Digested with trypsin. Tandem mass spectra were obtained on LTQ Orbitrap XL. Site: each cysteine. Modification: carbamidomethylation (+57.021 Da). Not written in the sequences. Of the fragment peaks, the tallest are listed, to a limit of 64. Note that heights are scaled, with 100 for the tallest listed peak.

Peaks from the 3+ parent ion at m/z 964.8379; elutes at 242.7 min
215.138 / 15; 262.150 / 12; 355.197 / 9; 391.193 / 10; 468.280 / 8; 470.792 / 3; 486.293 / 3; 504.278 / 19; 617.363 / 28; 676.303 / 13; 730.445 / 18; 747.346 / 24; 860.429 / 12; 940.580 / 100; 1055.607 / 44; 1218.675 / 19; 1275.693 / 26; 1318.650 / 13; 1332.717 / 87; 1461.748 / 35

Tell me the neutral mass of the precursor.
Result 2891.492 Da; calc: (m/z − 1.00728) × 3.

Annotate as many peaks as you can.
262.150 [y2+], 391.193 [y3+], 504.278 [y4+], 617.363 [y5+], 730.445 [y6+], 940.580 [y8+], 470.792 [y8++], 1055.607 [y9+], 1218.675 [y10+], 1275.693 [y11+], 1332.717 [y12+], 1461.748 [y13+], 215.138 [b2+], 486.293 [b5+], 1318.650 [b13+], 355.197 [b4-H2O+], 468.280 [b5-H2O+]

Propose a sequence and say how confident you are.
TLSALLSKGESCALEGGYDPIILLESR
Confidence: high, 99%

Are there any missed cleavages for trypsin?
1 in total, after K8.

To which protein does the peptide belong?
DUF1993 domain-containing protein (PP_5531, A0A140FW85), residues 17 to 43.